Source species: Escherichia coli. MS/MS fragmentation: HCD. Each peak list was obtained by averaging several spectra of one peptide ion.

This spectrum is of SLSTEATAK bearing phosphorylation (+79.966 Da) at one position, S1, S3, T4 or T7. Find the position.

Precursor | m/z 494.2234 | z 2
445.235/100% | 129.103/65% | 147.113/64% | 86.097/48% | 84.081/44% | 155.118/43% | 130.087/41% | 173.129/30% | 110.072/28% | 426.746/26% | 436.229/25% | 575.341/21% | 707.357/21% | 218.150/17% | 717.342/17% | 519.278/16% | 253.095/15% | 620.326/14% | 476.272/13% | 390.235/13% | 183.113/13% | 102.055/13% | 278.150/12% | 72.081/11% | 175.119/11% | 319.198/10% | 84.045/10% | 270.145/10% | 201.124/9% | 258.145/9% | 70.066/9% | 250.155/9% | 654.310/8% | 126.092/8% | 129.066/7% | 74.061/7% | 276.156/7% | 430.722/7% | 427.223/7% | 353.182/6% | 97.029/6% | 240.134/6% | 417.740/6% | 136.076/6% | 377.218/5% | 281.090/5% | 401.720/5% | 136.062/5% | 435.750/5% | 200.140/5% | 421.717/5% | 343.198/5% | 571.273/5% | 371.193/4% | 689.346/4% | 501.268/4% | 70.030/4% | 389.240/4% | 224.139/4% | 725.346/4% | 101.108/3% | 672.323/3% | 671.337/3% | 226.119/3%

The site that agrees with b2 at 281.090 and y7 at 707.357 is S1 and not S3. b2 at 281.090, y6 at 620.326 and y7 at 707.357 can be explained by S1 but not by T4. A modification at S1 accounts for y5 at 519.278, y6 at 620.326 and y7 at 707.357, whereas one at T7 does not. Site: S1. Peptide: S[+79.9663]LSTEATAK.

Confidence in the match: confident
Labelled peaks:
74.061  imm. T
84.045  imm. E-H2O
84.081  imm. K-NH3
86.097  imm. L/I
101.108  imm. K
102.055  imm. E
129.103  y1-H2O
130.087  y1-NH3
147.113  y1
183.113  b2-H3PO4
200.140  y2-H2O
201.124  y2-NH3
218.150  y2
253.095  a2
270.145  b3-H3PO4
281.090  b2
319.198  y3
371.193  b4-H3PO4
390.235  y4
401.720  y8-H2O(2+)
445.235  p-H3PO4(2+)
501.268  y5-H2O
519.278  y5
571.273  b6-H3PO4
620.326  y6
672.323  b7-H3PO4
689.346  y7-H2O
707.357  y7